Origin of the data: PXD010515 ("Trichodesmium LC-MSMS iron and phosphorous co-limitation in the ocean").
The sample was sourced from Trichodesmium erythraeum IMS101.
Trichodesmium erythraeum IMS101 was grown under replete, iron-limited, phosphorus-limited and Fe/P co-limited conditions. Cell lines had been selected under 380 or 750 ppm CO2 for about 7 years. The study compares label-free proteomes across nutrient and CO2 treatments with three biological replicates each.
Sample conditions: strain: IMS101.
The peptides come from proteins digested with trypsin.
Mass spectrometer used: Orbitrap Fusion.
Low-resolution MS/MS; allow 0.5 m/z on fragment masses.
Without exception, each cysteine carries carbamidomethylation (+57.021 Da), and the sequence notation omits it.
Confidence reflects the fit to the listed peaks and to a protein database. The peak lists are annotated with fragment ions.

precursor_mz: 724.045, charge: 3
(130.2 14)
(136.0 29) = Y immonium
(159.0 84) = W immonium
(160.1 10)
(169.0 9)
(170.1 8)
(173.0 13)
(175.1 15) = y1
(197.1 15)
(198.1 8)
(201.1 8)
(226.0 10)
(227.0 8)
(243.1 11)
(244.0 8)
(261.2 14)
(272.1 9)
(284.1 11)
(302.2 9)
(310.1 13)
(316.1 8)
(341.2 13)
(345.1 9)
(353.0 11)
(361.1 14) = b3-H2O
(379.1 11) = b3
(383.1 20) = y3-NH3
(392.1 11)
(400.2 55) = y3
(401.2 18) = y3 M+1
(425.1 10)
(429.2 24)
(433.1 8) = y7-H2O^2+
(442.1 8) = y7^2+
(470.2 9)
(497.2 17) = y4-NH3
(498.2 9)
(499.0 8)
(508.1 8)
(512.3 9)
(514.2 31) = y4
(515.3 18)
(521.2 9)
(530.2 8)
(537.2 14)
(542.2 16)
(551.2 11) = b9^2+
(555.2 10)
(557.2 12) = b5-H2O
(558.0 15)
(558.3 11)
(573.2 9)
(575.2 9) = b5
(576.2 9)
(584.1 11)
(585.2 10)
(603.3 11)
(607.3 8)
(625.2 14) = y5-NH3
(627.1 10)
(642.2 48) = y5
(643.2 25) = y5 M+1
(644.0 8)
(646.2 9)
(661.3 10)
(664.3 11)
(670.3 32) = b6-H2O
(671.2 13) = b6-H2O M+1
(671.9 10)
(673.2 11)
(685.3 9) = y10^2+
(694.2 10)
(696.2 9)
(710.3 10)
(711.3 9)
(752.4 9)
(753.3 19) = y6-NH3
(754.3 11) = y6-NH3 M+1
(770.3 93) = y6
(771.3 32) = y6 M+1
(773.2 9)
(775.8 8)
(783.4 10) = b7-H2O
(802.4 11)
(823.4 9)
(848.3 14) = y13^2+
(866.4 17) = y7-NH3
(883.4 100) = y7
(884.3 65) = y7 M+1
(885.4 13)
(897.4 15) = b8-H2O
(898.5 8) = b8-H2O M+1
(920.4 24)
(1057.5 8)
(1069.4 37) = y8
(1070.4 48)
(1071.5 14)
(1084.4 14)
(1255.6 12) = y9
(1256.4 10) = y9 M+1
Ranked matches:
1) QSYPVLLNWWLQQNPQR 99%
Mods: none
Molecular formula: C101H148N28O26
Monoisotopic mass: 2169.1120 Da
Share of listed intensity explained: 56%
Bonds covered: 12 of 16
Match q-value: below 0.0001
Organism: Trichodesmium erythraeum
Neutral mass: 2169.113 Da